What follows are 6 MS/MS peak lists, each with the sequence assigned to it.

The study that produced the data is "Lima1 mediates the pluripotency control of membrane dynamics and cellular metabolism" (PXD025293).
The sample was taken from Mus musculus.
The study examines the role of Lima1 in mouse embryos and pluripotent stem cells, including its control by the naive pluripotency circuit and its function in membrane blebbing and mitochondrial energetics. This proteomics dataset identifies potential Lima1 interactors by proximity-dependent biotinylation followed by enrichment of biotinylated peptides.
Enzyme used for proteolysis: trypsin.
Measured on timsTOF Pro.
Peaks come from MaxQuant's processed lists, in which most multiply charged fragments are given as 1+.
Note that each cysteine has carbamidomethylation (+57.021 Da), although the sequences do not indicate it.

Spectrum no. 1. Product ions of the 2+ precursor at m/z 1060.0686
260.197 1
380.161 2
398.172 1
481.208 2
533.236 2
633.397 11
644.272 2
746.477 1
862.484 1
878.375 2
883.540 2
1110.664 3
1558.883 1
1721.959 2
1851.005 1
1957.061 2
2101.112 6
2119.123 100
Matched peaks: {"y2 +IK": 260.197, "y5 +PYI": 633.397, "y6 +L": 746.477, "y7 +H": 883.540, "y9 +LN": 1110.664, "y13": 1558.883, "y14 +Y": 1721.959, "b3 +YSF": 398.172, "y15-18": 1851.005, "b3-18": 380.161, "b5-18": 644.272, "b7-18": 878.375, "precursor": 2119.123}
Peptide: YSFYTFSLLNHLPYIIK
Conf.: 90%
Modifications: none | Precursor error: +1.7 ppm

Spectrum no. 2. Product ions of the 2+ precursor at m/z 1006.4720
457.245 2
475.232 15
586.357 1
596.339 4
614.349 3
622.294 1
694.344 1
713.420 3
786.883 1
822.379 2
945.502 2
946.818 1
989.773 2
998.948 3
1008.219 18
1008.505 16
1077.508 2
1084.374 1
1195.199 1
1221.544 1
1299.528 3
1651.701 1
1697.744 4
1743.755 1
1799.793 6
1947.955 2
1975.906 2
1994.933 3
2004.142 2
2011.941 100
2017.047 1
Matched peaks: {"y4": 475.232, "y5 +F": 622.294, "y7 +EA": 822.379, "y11": 1299.528, "y17": 1799.793, "b7": 614.349, "b8 +V": 713.420, "b7-18": 596.339, "a7": 586.357, "precursor": 2011.941}
Peptide: VLGSGSLVSM(ox)QDEAFPACK
Conf.: 90%
Modifications: oxidation on M10 | Precursor error: -4.8 ppm

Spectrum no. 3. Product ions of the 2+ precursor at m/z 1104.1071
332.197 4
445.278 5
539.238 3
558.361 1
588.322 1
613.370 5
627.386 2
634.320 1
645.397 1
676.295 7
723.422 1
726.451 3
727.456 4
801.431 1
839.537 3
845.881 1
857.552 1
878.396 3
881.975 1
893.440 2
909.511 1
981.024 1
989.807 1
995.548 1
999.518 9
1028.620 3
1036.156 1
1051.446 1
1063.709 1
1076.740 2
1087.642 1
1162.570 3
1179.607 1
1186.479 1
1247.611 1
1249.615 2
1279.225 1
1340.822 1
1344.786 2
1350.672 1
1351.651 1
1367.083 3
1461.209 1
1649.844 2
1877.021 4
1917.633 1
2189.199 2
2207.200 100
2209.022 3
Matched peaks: {"y4": 539.238, "y5 +H": 676.295, "y8 +PIL": 999.518, "y9 +Y": 1162.570, "y10 +S": 1249.615, "y11 +T": 1350.672, "y14 +SVL": 1649.844, "y15^2 +L": 881.975, "b3 +AFI": 332.197, "b4 +I": 445.278, "b5 +L": 558.361, "b6 +S": 645.397, "b8 +VL": 857.552, "b6-18": 627.386, "b7-18": 726.451, "b8-18": 839.537, "precursor": 2207.200}
Peptide: AFIILSVLTSYPILHFCGR
Conf.: 99%
Modifications: only the fixed ones | Precursor error: +1.1 ppm

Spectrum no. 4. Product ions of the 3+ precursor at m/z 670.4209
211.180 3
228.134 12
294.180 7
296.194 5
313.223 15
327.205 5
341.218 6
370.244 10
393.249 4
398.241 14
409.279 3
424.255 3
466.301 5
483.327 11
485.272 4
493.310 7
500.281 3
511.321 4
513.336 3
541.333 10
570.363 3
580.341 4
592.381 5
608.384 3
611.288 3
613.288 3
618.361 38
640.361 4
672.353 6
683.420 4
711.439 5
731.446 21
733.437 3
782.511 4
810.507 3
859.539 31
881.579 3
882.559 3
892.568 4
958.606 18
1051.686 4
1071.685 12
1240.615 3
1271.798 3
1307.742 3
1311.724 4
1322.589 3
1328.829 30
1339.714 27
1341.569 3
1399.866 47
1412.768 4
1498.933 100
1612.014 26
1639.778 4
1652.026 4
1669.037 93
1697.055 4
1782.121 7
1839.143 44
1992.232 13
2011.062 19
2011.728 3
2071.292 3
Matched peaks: {"y2 +FK": 294.180, "y3 +V": 393.249, "y5 +PQ": 618.361, "y6 +L": 731.446, "y7 +K": 859.539, "y8 +V": 958.606, "y9 +L": 1071.685, "y11 +SL": 1271.798, "y12 +G": 1328.829, "y13 +A": 1399.866, "y14 +V": 1498.933, "y15 +I": 1612.014, "y16 +G": 1669.037, "y17 +L": 1782.121, "y18 +G": 1839.143, "b3 +GLG": 228.134, "b4 +L": 341.218, "b5 +G": 398.241, "b6 +I": 511.321, "y17-18^2": 882.559, "b6-18": 493.310, "b7-18": 592.381, "a4": 313.223, "a5": 370.244, "a6": 483.327}
Peptide: GLGLGIVAGSLLVKLPQVFK
Conf.: 99%
Modifications: none | Precursor error: -2.0 ppm

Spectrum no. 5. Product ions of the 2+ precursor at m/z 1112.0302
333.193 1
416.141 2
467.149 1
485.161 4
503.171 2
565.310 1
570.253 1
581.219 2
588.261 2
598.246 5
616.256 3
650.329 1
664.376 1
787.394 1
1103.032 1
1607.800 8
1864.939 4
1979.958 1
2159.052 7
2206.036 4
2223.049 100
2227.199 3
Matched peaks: {"y2 +WK": 333.193, "y5 +M(ox)IG": 650.329, "y6 +H": 787.394, "y13": 1607.800, "y16 +GSI": 1864.939, "y17 +D": 1979.958, "b4": 416.141, "b5 +S": 503.171, "b6 +I": 616.256, "b5-18": 485.161, "b6-18": 598.246, "a6": 588.261, "precursor-18^2": 1103.032, "precursor": 2223.049}
Peptide: NEDGSIPATFQIYHM(ox)IGWK
Conf.: 90%
Modifications: oxidation on M15 | Precursor error: -0.4 ppm

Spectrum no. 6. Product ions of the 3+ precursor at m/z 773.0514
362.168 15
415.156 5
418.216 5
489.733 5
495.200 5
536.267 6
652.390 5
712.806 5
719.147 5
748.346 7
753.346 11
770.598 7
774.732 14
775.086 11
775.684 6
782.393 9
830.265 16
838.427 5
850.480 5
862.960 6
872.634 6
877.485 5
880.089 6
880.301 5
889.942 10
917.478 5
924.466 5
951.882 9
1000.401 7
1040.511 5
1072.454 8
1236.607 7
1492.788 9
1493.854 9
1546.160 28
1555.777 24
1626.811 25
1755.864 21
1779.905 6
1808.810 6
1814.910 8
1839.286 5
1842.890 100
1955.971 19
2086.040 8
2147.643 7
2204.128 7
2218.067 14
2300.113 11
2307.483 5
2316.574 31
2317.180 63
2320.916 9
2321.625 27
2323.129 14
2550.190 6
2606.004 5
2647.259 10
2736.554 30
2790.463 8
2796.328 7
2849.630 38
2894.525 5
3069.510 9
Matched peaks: {"y5": 652.390, "y13": 1555.777, "y14 +A": 1626.811, "y15 +E": 1755.864, "y16 +S": 1842.890, "y17 +L": 1955.971, "y19 +DF": 2218.067, "b3 +VDF": 362.168}
Peptide: VDFLSEASIM(ox)GQFSHHNIIR
Conf.: 90%
Modifications: oxidation on M10 | Precursor error: +0.1 ppm